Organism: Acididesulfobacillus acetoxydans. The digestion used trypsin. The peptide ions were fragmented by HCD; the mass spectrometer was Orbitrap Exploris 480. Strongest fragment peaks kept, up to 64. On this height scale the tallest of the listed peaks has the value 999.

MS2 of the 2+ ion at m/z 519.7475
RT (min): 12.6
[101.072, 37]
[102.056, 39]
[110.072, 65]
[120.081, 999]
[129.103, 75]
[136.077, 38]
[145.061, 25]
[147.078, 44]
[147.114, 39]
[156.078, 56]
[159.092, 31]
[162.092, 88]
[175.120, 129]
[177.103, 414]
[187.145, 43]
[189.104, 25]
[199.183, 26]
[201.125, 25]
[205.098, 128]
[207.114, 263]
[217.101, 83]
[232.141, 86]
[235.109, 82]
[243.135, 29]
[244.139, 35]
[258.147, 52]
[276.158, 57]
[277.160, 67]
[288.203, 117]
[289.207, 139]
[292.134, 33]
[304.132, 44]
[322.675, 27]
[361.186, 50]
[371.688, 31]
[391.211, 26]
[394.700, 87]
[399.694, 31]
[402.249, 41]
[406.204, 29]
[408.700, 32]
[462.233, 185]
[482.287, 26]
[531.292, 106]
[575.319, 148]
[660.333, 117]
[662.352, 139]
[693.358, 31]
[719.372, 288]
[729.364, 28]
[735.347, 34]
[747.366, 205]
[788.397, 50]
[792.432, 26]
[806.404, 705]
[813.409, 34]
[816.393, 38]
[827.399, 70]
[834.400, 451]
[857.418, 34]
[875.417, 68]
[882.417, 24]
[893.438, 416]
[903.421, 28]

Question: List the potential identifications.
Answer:
#1 GFSSEENLR (high)

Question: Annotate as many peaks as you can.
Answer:
102.056: imm E
120.081: imm F
175.120: y1
177.103: a2
205.098: b2
207.114: int. FS-CO
217.101: int. FS-H2O
235.109: int. FS
288.203: y2
292.134: b3
402.249: y3
408.700: y7-H2O²⁺
531.292: y4
660.333: y5
729.364: y6-H2O
747.366: y6
816.393: y7-H2O
834.400: y7

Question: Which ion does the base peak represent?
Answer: The signal at m/z 120.081 corresponds to imm F, namely the immonium ion of phenylalanine.

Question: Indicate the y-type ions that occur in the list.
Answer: y1, y2, y3, y4, y5, y6 and y7.

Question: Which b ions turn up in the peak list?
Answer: b2 and b3.